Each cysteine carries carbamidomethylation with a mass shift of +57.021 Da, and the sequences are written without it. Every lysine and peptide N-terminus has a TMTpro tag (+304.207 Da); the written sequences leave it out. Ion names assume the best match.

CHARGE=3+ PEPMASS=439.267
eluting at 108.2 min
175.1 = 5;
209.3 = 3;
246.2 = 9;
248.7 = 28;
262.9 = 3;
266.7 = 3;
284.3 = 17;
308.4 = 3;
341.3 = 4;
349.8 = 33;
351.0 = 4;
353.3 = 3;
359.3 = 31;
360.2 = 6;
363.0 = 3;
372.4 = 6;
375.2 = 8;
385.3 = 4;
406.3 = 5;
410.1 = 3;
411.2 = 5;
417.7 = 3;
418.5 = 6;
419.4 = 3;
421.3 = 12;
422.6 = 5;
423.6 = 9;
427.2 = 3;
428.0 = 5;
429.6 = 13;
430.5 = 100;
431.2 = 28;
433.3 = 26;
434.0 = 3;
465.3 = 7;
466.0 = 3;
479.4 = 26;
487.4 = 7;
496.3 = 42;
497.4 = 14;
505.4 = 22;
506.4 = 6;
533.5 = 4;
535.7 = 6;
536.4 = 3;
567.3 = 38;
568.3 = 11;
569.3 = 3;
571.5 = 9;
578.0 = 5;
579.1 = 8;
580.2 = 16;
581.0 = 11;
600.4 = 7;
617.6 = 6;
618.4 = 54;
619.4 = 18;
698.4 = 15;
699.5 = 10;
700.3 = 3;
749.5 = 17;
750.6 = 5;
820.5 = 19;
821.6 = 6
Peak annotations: 618.4 b3; 496.3 y4; 567.3 y5; 349.8 y6^2; 359.3 y3; 248.7 y4^2; 479.4 b6^2; 433.3 precursor-H2O^3; 505.4 b2; 820.5 b5; 619.4 b3 13C; 749.5 b4; 284.3 y5^2; 698.4 y6; 497.4 y4 13C; 568.3 y5 13C; 246.2 y2; 571.5 b8^2; 487.4 b2-H2O; 360.2 y3 13C; 821.6 b5 13C; 506.4 b2 13C; 175.1 y1; 750.6 b4 13C; 406.3 y7^2
Leading candidate: LSIMAHLAR
Confidence in the match: high
Elemental formula: C52[13C]7H103N15[15N]2O14S; Bond coverage: 7 of 8; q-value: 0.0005; Protein match: DNA-directed RNA polymerase III subunit RPC1 (POLR3A, O14802); Position in protein: 471-479; Species: Homo sapiens; Observed mass: 1314.779 Da; Residues the ladder does not order: L1-S2

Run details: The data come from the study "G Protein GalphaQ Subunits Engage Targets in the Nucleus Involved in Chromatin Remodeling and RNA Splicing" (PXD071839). In terms of species, the sample is from Homo sapiens. The protease used was trypsin. These are CID spectra acquired on Orbitrap Fusion. MS2 resolution: low (0.5 m/z tolerance).